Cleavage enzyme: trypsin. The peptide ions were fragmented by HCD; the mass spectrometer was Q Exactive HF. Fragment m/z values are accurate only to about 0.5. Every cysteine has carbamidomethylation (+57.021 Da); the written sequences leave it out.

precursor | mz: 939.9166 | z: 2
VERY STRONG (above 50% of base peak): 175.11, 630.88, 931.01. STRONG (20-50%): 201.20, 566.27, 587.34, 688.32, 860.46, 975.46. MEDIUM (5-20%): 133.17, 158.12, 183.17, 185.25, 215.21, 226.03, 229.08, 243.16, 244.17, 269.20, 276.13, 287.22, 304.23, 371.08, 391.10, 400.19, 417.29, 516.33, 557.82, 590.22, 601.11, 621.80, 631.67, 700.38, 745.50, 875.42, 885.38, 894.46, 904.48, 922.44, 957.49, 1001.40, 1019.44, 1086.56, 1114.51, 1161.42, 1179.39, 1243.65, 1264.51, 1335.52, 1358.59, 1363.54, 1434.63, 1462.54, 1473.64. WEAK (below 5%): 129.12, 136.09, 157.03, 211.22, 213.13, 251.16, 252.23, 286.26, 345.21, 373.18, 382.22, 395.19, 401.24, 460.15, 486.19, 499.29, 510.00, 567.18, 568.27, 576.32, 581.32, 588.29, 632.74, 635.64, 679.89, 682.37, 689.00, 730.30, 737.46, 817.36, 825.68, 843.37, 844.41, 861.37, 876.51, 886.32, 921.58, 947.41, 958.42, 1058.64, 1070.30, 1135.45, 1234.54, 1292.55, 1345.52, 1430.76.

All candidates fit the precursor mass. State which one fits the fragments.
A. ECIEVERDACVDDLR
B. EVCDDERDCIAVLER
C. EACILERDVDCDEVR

The peptide is EVCDDERDCIAVLER (B). Count the b and y ions that match: 4 for A, 24 for B and 7 for C.

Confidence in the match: very high, 99%
Fragment annotation:
ion	m/z
y1	175.11
y2	304.23
y3	417.29
y4	516.33
y5	587.34
y6	700.38
y7	860.46
y8	975.46
y9++	566.27
y10++	630.88
y11++	688.32
y14++	875.42
b2	229.08
b7	904.48
b8	1019.44
b9	1179.39
b10	1292.55
b11	1363.54
b12	1462.54
y1-H2O	157.03
y1-NH3	158.12
y2-NH3	287.22
y3-NH3	400.19
y4-NH3	499.29
y7-NH3	843.37
y8-H2O	957.49
y9-NH3	1114.51
y10-NH3	1243.65
y10-H2O++	621.80
y11-NH3	1358.59
y12-NH3	1473.64
b2-H2O	211.22
b3-H2O	371.08
b4-H2O	486.19
b5-H2O	601.11
b6-H2O	730.30
b8-H2O	1001.40
b9-H2O	1161.42
b11-H2O	1345.52
a2	201.20
a10	1264.51
a11	1335.52
a12	1434.63
precursor-H2O++	931.01
y3-NH3 isotope	401.24
y5 isotope	588.29
y7 isotope	861.37